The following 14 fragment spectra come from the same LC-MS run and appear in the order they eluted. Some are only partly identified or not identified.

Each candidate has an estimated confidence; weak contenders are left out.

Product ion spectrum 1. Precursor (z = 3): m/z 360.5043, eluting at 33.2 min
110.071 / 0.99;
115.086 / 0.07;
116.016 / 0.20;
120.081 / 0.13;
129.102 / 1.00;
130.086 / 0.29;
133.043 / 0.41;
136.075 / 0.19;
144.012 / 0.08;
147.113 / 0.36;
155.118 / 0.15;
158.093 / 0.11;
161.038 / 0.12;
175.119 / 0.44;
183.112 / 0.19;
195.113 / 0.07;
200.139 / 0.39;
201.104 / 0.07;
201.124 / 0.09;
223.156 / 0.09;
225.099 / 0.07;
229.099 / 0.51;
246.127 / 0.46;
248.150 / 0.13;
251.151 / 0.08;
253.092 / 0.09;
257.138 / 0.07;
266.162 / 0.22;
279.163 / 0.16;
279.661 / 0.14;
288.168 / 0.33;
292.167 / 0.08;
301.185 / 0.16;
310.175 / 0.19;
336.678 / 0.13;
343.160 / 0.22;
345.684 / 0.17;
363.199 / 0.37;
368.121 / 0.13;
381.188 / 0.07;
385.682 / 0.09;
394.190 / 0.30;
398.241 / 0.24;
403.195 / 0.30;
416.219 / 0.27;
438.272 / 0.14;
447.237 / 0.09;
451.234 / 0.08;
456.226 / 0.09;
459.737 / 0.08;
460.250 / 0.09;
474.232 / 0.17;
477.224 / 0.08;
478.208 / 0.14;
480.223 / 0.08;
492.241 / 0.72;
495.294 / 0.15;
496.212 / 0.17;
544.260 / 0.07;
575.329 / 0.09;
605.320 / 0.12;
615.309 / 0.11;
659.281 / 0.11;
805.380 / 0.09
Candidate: C[Carbamidomethyl]LDDHKYK via the M+1 peak
Estimated probability: 0.99
Elemental formula: C46H71N13O15S
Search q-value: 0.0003
Protein match: 26S proteasome non-ATPase regulatory subunit 1 (Psmd1, Q3TXS7)
Stretches of unproven order: none
Fragment annotation:
110.07 → Imm-H
129.10 → y1-18
130.09 → y1-17
133.04 → a1
136.08 → Imm-Y
147.11 → y1
246.13 → a2
288.17 → y4^2
292.17 → y2-18
310.18 → y2
336.68 → y5-18^2
345.68 → y5^2
368.12 → internal DDH
381.19 → internal DHK
394.19 → y6-18^2
403.20 → y6^2
438.27 → y3
459.74 → y7^2
496.21 → internal DDHK
575.33 → y4
805.38 → y6

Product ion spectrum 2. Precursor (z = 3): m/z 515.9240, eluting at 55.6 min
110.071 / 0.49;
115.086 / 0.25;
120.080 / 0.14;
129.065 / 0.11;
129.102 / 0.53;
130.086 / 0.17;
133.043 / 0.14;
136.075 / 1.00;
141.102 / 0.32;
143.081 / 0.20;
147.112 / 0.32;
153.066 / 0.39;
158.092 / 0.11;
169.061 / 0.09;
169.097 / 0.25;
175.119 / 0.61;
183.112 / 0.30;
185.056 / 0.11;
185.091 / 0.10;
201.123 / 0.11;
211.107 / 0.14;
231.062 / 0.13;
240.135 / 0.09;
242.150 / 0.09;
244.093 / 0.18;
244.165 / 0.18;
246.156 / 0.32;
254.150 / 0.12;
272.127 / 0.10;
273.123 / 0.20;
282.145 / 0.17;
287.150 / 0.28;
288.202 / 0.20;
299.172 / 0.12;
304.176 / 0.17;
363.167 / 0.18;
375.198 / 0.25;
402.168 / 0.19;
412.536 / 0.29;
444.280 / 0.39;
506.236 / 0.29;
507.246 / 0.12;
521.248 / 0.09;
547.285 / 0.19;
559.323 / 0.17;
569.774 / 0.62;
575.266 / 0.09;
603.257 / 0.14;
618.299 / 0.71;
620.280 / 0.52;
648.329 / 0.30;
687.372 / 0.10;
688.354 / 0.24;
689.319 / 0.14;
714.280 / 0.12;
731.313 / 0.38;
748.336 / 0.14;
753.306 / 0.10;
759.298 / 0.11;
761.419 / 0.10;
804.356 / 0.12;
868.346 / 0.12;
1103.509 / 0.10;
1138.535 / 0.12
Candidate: AAPAPPGC[Carbamidomethyl]HQN[Deamidated]GVIR
Estimated probability: 0.90
Elemental formula: C65H104N22O20S
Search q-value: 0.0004
Protein match: Unconventional myosin-Ie (Myo1e, E9Q634)
Stretches of unproven order: G7-H9, N11-V13
Fragment annotation:
110.07 → Imm-H
115.09 → a2
133.04 → Imm-C(cam)
143.08 → b2
158.09 → y1-17
175.12 → y1
240.14 → b3
288.20 → y2
521.25 → y9^2
559.32 → y5
569.77 → y10^2
618.30 → y11^2
687.37 → y6
1138.54 → y10

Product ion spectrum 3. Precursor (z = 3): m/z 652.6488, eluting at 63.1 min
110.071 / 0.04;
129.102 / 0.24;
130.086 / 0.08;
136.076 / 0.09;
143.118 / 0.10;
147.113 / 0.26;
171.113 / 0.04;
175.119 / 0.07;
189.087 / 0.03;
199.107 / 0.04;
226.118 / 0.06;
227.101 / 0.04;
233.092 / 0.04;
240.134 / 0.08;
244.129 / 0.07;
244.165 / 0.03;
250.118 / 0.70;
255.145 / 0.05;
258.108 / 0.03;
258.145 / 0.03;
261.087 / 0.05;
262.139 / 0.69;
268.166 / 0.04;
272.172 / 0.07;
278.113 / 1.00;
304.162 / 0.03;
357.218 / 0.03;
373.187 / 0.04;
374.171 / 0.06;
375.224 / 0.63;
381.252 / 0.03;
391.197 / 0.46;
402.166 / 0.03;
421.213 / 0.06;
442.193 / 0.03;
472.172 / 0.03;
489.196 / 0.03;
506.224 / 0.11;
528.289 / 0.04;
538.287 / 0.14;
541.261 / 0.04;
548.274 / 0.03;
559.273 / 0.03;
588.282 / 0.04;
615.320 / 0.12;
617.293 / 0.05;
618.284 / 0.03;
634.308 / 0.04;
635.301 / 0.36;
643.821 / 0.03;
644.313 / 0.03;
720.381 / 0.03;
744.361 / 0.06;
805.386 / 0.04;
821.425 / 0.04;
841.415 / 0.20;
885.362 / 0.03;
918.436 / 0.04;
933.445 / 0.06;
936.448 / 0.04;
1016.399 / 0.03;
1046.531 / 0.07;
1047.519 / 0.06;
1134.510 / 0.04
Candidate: ETTQVVQEAEPESGAQPR
Estimated probability: 0.90
Elemental formula: C80H130N24O33
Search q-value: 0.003
Protein match: Protein PRRC2C (Prrc2c, Q3TLH4)
Stretches of unproven order: E1-V5, V6-E10, G14-Q16
Fragment annotation:
175.12 → y1
255.15 → y2-17
272.17 → y2
421.21 → y8^2
442.19 → b4-18
528.29 → y5
541.26 → b5-18
559.27 → b5
615.32 → y6
744.36 → y7
841.42 → y8

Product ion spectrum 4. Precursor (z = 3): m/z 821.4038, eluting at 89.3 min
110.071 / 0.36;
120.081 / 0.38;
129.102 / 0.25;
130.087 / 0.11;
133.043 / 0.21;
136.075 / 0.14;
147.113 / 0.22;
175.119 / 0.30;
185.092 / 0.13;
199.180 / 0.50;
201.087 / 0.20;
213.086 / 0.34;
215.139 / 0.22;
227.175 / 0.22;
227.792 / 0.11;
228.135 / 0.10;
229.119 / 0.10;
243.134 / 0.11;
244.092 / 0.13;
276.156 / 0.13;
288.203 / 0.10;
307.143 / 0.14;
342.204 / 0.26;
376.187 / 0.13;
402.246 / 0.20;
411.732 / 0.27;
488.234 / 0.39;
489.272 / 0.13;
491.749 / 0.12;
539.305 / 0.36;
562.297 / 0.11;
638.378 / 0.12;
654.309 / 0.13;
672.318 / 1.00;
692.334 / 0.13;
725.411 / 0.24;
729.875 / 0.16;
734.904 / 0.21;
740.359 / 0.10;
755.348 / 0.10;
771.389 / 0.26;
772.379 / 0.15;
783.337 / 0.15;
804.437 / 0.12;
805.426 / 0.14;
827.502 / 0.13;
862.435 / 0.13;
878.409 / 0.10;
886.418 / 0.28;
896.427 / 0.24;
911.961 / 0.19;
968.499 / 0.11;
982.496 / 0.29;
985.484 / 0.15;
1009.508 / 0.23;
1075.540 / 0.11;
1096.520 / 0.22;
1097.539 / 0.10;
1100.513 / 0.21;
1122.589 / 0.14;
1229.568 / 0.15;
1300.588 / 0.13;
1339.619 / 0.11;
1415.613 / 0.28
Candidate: FGPDTQHLILNENC[Carbamidomethyl]PSVHNLR via the M+1 peak
Estimated probability: 0.99
Elemental formula: C106H165N33O33S
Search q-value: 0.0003
Protein match: Zinc phosphodiesterase ELAC protein 2 (Elac2, Q80Y81)
Stretches of unproven order: F1-H7, N11-E12
Fragment annotation:
110.07 → Imm-H
120.08 → Imm-F
133.04 → Imm-C(cam)
175.12 → y1
288.20 → y2
402.25 → y3
411.73 → y7^2
491.75 → y8^2
539.31 → y4
638.38 → y5
692.33 → internal PDTQHL
725.41 → y6
740.36 → b13^2
755.35 → a7
783.34 → b7
804.44 → y7-18
805.43 → y7-17
878.41 → b8-18
896.43 → b8
982.50 → y8
1009.51 → b9
1096.52 → y9
1122.59 → b10
1339.62 → y11

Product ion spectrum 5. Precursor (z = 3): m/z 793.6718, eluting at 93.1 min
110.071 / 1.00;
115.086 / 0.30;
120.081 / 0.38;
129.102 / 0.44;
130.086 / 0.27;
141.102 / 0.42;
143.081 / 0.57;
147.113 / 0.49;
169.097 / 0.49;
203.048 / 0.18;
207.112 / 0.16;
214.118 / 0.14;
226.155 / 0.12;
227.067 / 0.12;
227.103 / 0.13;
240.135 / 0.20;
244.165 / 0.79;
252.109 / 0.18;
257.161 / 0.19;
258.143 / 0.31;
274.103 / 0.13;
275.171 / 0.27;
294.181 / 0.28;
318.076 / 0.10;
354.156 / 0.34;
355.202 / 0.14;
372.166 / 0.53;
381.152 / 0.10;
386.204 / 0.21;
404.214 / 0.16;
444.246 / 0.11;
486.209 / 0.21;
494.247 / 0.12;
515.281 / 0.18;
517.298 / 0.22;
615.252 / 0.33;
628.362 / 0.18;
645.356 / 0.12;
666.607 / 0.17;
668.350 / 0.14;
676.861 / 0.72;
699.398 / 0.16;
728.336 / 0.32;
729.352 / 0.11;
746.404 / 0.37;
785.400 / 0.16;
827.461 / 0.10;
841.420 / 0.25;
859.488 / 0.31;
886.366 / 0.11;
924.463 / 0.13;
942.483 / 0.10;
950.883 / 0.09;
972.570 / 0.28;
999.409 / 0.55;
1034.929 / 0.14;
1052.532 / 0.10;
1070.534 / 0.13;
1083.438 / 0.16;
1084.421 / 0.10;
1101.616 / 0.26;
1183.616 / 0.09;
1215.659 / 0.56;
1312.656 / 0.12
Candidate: AAAPAPEEEMDEC[Carbamidomethyl]EQALAAEPK, carrying a sodium ion in place of a proton (+21.982 Da) at an undetermined site
Estimated probability: 0.90
Protein match: Elongation factor 1-gamma (Eef1g, Q9D8N0)
Fragment annotation:
115.09 → a2
129.10 → y1-18
130.09 → y1-17
143.08 → b2
147.11 → y1
214.12 → b3
226.16 → y2-18
240.14 → internal AAP
244.17 → y2
258.14 → y5^2
355.20 → y3-18
444.25 → y4
515.28 → y5
628.36 → y6
699.40 → y7
827.46 → y8
886.37 → y15^2
950.88 → y16^2
999.41 → y17^2
1034.93 → y18^2
1083.44 → y19^2

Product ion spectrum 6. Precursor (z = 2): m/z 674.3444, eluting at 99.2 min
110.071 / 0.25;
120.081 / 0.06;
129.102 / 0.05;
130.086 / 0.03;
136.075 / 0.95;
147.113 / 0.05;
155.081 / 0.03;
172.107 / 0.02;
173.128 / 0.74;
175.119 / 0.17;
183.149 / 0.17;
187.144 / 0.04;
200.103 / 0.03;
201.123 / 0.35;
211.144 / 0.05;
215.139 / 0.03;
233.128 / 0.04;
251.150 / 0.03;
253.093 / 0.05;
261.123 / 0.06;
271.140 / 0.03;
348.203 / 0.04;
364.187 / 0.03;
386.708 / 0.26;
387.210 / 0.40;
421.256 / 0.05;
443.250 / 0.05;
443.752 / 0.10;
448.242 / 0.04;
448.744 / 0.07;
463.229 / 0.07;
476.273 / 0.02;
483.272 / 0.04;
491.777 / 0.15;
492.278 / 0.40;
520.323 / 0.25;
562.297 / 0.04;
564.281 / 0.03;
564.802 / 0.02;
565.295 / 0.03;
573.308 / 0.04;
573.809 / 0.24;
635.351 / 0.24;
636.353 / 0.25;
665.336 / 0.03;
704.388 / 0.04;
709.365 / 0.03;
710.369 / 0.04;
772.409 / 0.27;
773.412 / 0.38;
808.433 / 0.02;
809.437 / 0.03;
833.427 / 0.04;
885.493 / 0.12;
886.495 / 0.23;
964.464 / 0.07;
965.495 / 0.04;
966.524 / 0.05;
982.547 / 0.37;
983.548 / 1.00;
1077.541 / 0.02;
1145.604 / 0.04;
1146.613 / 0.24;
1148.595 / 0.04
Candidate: QAAIMELDDTLK
Estimated probability: 0.80
Fragment annotation:
129.10 → y1-18
130.09 → y1-17
147.11 → y1
172.11 → a2
200.10 → b2
271.14 → b3
476.27 → y4
665.34 → parent-18^2
704.39 → y6
833.43 → y7
964.46 → y8
1077.54 → y9
1148.60 → y10

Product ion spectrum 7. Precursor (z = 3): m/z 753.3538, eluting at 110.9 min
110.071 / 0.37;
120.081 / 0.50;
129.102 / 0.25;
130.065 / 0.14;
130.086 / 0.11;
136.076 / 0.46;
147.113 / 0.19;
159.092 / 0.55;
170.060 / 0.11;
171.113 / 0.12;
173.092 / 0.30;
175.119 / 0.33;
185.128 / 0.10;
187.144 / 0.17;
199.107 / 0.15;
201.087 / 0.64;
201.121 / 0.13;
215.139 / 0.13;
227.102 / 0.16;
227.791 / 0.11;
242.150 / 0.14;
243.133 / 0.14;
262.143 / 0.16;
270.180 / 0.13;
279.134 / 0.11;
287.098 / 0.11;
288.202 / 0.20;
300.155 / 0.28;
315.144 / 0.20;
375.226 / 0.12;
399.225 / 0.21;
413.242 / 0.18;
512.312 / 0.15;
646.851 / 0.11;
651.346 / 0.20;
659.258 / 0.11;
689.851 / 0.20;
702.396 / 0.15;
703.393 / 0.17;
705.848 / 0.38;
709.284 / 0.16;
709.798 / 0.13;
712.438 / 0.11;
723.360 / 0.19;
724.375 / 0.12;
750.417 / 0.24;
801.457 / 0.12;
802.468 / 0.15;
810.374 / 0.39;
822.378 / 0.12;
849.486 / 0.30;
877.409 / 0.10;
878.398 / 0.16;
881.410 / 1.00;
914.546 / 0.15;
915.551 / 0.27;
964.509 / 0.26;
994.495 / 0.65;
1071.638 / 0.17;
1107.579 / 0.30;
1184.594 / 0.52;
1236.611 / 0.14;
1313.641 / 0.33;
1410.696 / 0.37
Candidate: AEVWQLLAGC[Carbamidomethyl]HDNQEMLDK via the M+1 peak
Estimated probability: 0.90
Elemental formula: C96H149N27O32S2
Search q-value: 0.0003
Protein match: Rab GTPase-activating protein 1-like (Rabgap1l, A6H6A9)
Stretches of unproven order: A1-E2, W4-Q5, L6-D12, N13-M16
Fragment annotation:
110.07 → Imm-H
129.10 → y1-18
130.09 → y1-17
147.11 → y1
159.09 → Imm-W
173.09 → a2
201.09 → b2
242.15 → internal LAG
262.14 → y2
300.16 → b3
375.23 → y3
822.38 → y14^2
877.41 → y7

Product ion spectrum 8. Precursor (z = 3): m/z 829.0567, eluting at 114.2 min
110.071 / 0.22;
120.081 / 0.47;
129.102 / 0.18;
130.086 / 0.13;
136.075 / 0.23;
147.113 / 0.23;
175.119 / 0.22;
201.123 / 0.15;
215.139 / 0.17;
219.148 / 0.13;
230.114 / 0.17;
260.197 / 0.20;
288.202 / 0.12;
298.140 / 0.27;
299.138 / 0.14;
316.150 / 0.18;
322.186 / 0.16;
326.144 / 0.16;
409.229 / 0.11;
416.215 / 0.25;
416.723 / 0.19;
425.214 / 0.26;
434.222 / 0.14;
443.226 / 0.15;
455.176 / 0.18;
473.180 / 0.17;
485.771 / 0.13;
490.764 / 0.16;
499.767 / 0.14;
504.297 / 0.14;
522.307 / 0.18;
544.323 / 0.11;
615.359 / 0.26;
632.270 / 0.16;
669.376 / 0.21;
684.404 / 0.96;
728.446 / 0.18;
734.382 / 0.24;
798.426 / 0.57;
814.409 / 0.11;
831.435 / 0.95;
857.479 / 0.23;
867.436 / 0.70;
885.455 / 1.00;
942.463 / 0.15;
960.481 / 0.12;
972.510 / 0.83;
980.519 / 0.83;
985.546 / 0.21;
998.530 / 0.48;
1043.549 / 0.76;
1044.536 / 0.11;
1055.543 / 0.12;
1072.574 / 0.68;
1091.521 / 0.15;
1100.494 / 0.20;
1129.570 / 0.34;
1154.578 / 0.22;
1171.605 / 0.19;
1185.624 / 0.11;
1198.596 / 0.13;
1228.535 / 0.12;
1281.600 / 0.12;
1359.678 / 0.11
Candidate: LGC[Carbamidomethyl]SDVINYSGNLMEPPFQSQK via the M+1 peak
Estimated probability: 0.85
Elemental formula: C107H166N28O36S2
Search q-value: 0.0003
Protein match: Thioredoxin domain-containing protein 9 (Txndc9, Q9CQ79)
Stretches of unproven order: L1-V6, I7-L13, P17-Q21
Fragment annotation:
120.08 → Imm-F
129.10 → y1-18
130.09 → y1-17
136.08 → Imm-Y
147.11 → y1
632.27 → b6
734.38 → y6
814.41 → y7-17
831.44 → y7
942.46 → y8-18
960.48 → y8
1091.52 → y9

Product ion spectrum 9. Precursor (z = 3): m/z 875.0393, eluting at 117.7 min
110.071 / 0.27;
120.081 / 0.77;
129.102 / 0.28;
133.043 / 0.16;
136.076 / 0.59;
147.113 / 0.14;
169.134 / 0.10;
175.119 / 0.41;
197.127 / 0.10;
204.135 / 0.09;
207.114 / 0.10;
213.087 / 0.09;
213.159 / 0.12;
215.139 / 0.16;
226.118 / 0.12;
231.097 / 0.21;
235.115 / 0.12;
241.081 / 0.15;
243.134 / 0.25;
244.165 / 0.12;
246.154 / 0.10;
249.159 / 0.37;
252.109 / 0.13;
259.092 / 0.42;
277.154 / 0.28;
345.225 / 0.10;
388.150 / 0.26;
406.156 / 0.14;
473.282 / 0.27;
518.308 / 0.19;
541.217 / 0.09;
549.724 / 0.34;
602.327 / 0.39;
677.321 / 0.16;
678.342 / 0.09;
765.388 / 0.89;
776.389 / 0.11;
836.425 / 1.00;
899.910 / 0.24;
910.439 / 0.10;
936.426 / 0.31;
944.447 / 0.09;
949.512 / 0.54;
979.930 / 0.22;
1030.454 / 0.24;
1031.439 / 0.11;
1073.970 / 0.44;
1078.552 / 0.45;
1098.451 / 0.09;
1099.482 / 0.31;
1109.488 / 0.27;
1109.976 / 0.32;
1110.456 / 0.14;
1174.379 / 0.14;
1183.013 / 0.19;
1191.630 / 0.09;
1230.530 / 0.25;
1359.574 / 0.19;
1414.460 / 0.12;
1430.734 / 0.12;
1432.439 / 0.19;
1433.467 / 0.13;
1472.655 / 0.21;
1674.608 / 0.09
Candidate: EEFASTC[Carbamidomethyl]PDDEEIELAYEQVAR + a sodium ion in place of a proton (+21.982 Da) (site open)
Estimated probability: 0.90
Protein match: Chloride intracellular channel protein 1 (Clic1, Q9Z1Q5)
Fragment annotation:
120.08 → Imm-F
133.04 → Imm-C(cam)
136.08 → Imm-Y
175.12 → y1
213.09 → internal PD
215.14 → internal EI-28
231.10 → a2
241.08 → b2-18
243.13 → internal EI
246.15 → y2
259.09 → b2
345.23 → y3
388.15 → b3-18
406.16 → b3
473.28 → y4
602.33 → y5
765.39 → y6
836.43 → y7
899.91 → y15^2
949.51 → y8
979.93 → y16^2
1030.45 → y17^2
1073.97 → y18^2
1078.55 → y9
1109.49 → y19^2
1174.38 → b10
1183.01 → y20^2
1191.63 → y10
1414.46 → b12-18
1674.61 → b14

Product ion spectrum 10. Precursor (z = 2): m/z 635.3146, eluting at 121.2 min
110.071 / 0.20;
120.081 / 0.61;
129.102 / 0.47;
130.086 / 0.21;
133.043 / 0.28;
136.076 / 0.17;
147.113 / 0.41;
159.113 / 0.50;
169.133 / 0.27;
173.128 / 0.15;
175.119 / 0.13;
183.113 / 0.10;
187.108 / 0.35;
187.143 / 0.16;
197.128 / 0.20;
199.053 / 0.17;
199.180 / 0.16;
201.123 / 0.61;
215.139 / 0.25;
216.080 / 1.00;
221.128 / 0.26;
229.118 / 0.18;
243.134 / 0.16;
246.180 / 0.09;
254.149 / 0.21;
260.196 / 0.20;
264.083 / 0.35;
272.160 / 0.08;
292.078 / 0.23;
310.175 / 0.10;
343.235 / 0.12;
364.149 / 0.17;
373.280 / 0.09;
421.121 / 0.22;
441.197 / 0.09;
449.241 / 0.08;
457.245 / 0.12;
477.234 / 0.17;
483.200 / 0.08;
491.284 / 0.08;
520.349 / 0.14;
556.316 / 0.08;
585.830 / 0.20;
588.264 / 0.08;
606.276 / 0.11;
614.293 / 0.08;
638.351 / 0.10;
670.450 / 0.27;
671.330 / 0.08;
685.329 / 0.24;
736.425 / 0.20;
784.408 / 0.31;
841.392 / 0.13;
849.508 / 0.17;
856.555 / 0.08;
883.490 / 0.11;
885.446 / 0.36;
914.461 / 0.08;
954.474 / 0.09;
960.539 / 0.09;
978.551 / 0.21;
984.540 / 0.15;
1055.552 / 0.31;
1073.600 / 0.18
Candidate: C[Carbamidomethyl]MQ[Deamidated]LTDFILK
Estimated probability: 0.99
Elemental formula: C56H92N12O17S2
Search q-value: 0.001
Stretches of unproven order: C1-M2, T5-D6
Fragment annotation:
120.08 → Imm-F
129.10 → y1-18
130.09 → y1-17
133.04 → a1
147.11 → y1
260.20 → y2
264.08 → a2
292.08 → b2
364.15 → internal TDF
373.28 → y3
421.12 → b3
477.23 → internal LTDF
520.35 → y4
736.43 → y6
849.51 → y7
960.54 → y8-18
978.55 → y8

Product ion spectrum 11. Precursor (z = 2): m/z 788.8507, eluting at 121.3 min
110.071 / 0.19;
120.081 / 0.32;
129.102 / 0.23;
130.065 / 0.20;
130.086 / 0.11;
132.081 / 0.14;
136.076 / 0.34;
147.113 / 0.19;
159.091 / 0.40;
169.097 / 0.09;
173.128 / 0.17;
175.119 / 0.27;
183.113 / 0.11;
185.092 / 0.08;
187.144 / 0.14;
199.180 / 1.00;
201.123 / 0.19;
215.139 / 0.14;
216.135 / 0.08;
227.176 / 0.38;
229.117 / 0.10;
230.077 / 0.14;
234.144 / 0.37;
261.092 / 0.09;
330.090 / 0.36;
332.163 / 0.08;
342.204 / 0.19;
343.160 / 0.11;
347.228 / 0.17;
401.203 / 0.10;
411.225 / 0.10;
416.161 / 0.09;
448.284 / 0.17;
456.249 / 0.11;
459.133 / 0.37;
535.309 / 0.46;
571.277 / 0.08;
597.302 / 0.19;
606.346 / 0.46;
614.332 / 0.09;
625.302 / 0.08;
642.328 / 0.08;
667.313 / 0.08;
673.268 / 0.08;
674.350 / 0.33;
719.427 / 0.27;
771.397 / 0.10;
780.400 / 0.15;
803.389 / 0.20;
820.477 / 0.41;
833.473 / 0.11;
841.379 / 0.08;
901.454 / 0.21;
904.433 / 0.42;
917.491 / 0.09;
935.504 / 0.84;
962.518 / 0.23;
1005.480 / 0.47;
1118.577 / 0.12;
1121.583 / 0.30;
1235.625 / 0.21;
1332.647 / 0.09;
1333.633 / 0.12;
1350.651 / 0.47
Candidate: C[Pyro-carbamidomethyl]WELTTEGEEIAR
Estimated probability: 0.75
Fragment annotation:
159.09 → Imm-W
175.12 → y1
330.09 → b2
459.13 → b3
673.27 → b5
674.35 → y6
803.39 → y7
904.43 → y8
1005.48 → y9
1118.58 → y10

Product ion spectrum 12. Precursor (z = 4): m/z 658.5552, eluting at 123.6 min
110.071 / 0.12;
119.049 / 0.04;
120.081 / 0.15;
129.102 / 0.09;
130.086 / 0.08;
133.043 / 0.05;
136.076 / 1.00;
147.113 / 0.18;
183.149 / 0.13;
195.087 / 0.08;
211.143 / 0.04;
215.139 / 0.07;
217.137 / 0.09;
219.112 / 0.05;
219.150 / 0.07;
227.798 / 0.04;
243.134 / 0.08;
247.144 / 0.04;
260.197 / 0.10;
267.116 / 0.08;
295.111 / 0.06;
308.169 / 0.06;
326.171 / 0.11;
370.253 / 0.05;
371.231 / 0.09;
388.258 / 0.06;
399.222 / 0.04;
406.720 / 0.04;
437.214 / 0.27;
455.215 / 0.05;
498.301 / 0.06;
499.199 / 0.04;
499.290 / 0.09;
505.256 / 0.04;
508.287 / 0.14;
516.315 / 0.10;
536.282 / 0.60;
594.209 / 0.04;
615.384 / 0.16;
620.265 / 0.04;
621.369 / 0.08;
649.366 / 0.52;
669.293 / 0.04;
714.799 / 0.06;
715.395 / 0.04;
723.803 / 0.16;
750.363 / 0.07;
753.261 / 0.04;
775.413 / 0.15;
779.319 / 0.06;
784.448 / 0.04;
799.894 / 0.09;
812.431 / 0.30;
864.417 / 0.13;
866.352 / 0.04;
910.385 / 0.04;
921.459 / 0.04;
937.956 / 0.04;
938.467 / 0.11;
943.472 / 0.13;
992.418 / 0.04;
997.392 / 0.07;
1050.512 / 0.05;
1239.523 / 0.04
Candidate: HGLEVIYM[Oxidation]IEPIDEYC[Carbamidomethyl]VQQLK with a calcium ion in place of two protons (+37.947 Da) (unlocalised)
Estimated probability: 0.70
Lower-ranked matches: HGLEVIYMIEP[Oxidation]IDEYC[Carbamidomethyl]VQQLK plus a calcium ion in place of two protons (+37.947 Da), site not determined (confidence 0.20)
Protein match: Heat shock protein HSP 90-alpha (Hsp90aa1, P07901)
Fragment annotation (best match):
110.07 → Imm-H
129.10 → y1-18
130.09 → y1-17
133.04 → Imm-C(cam)
136.08 → Imm-Y
147.11 → y1
183.15 → internal PI-28
195.09 → b2
211.14 → internal PI
215.14 → internal LE-28
219.11 → b4^2
243.13 → internal LE
260.20 → y2
308.17 → b3
326.17 → internal PID
371.23 → y3-17
388.26 → y3
399.22 → internal GLEV
406.72 → b7^2
437.21 → b4
455.22 → internal PIDE
498.30 → y4-18
499.29 → y4-17
508.29 → a5
516.32 → y4
536.28 → b5
615.38 → y5
620.27 → b10^2
621.37 → a6
649.37 → b6
775.41 → y6
812.43 → b7
921.46 → y7-17
938.47 → y7
1239.52 → b10

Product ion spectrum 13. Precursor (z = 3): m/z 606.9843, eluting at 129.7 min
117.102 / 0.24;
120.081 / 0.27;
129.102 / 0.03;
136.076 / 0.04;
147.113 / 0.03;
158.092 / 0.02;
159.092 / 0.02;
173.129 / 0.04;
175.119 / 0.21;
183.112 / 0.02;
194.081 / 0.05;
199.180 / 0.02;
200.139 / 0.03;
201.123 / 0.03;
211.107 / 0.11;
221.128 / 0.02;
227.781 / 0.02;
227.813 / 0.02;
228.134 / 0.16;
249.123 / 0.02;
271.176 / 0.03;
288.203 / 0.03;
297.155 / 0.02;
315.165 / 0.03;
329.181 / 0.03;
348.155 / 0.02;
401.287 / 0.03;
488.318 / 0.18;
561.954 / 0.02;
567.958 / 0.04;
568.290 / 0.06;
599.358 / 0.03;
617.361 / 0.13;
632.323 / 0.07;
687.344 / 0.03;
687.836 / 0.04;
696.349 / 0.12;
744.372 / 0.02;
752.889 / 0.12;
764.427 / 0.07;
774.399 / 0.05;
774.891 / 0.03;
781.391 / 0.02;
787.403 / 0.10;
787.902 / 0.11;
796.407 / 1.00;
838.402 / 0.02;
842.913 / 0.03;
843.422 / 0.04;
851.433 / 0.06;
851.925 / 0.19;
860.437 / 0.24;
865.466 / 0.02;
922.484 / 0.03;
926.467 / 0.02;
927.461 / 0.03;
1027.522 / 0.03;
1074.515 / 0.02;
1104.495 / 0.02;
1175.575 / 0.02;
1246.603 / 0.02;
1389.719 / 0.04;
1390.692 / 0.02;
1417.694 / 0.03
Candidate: no confident match

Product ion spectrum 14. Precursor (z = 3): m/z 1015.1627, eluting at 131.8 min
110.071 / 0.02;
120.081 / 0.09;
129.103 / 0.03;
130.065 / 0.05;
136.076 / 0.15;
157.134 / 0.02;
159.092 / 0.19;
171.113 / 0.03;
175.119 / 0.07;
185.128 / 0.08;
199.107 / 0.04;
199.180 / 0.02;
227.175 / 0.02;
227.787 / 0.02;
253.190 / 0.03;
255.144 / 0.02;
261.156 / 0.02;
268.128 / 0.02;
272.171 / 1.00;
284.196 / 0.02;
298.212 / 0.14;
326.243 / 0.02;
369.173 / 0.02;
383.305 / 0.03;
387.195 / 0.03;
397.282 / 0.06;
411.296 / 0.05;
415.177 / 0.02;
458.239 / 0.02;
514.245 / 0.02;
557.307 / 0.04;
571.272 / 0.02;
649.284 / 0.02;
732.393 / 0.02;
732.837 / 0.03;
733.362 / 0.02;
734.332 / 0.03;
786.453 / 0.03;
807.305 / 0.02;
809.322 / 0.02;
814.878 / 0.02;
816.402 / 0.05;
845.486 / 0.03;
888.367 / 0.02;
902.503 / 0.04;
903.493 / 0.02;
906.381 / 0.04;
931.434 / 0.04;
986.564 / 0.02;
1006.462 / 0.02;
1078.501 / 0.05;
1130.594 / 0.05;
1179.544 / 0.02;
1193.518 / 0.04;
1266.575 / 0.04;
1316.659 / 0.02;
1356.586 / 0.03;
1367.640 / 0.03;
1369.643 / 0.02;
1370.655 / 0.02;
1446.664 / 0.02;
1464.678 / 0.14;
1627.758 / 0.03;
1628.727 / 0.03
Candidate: IAIIVGDYGPMWVYPTSTFDC[Carbamidomethyl]VVADPR via the M+1 peak
Estimated probability: 0.99
Elemental formula: C140H208N32O40S2
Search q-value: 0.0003
Protein match: Sorting nexin-9 (Snx9, Q91VH2)
Stretches of unproven order: I1-A2, V5-Y8, P10-M11, C21-V22
Fragment annotation:
120.08 → Imm-F
136.08 → Imm-Y
157.13 → a2
159.09 → Imm-W
171.11 → internal VA
175.12 → y1
185.13 → b2
199.11 → internal PT
199.18 → internal II-28
227.18 → internal II
255.14 → y2-17
272.17 → y2
298.21 → b3
326.24 → internal IIV
383.31 → a4
387.20 → y3
397.28 → internal AIIV
411.30 → b4
415.18 → internal PMW
458.24 → y4
514.25 → internal PMWV
557.31 → y5
649.28 → internal PTSTFD
732.84 → y13^2
816.40 → y7
845.49 → b8
902.50 → b9
931.43 → y8
1078.50 → y9
1130.59 → b11
1179.54 → y10
1266.58 → y11
1316.66 → b12
1367.64 → y12
1446.66 → y13-18
1464.68 → y13
1627.76 → y14

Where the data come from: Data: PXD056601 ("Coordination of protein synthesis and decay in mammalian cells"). Sample organism: Mus musculus. enzyme=trypsin. Recorded with HCD fragmentation (instrument: Orbitrap Exploris 480).